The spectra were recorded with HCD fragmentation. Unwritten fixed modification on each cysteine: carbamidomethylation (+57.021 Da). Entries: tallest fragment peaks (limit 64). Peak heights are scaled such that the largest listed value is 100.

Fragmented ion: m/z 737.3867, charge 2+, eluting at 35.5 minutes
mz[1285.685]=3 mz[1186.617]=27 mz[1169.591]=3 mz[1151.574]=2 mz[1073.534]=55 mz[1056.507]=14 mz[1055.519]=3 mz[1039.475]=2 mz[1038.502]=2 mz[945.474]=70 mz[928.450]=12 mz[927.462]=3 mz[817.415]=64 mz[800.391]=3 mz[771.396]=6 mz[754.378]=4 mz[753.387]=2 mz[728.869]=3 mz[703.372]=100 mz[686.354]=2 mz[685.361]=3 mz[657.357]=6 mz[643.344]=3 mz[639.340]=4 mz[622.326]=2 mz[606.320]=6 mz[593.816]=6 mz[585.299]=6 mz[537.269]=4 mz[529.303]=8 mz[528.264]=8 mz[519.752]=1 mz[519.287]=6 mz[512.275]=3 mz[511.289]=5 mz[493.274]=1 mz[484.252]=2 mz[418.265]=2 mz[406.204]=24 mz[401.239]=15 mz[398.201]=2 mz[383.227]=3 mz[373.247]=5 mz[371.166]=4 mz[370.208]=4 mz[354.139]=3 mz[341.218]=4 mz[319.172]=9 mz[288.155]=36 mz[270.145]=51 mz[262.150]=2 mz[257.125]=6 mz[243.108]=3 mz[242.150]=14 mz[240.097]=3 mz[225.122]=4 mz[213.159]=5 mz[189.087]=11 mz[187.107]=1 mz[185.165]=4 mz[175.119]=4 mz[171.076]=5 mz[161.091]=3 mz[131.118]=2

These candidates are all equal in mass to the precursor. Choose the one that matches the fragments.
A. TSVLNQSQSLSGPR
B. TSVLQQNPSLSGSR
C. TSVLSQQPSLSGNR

(B)

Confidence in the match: near certain, 99%
Identified fragments:
a2+: 161.091
b2-H2O+: 171.076
y1+: 175.119
internal-VL-CO: 185.165
internal-SV: 187.107
b2+: 189.087
internal-VL: 213.159
internal-LQ: 242.150
internal-QN: 243.108
internal-QQ: 257.125
y2+: 262.150
b3-H2O+: 270.145
b3+: 288.155
y3+: 319.172
internal-VLQ: 341.218
internal-LQQ: 370.208
internal-QQN: 371.166
a4+: 373.247
b4-H2O+: 383.227
b4+: 401.239
y4+: 406.204
internal-LQQN: 484.252
b5-H2O+: 511.289
b5-NH3+: 512.275
y5+: 519.287
y10-H2O++: 528.264
b5+: 529.303
y10++: 537.269
y11-NH3++: 585.299
y11++: 593.816
y6+: 606.320
b6-H2O+: 639.340
y12++: 643.344
b6+: 657.357
y7-H2O+: 685.361
y7+: 703.372
parent-NH3++: 728.869
b7-H2O+: 753.387
b7-NH3+: 754.378
b7+: 771.396
y8-NH3+: 800.391
y8+: 817.415
y9-H2O+: 927.462
y9-NH3+: 928.450
y9+: 945.474
y10-H2O+: 1055.519
y10-NH3+: 1056.507
y10+: 1073.534
y11-NH3+: 1169.591
y11+: 1186.617
y12+: 1285.685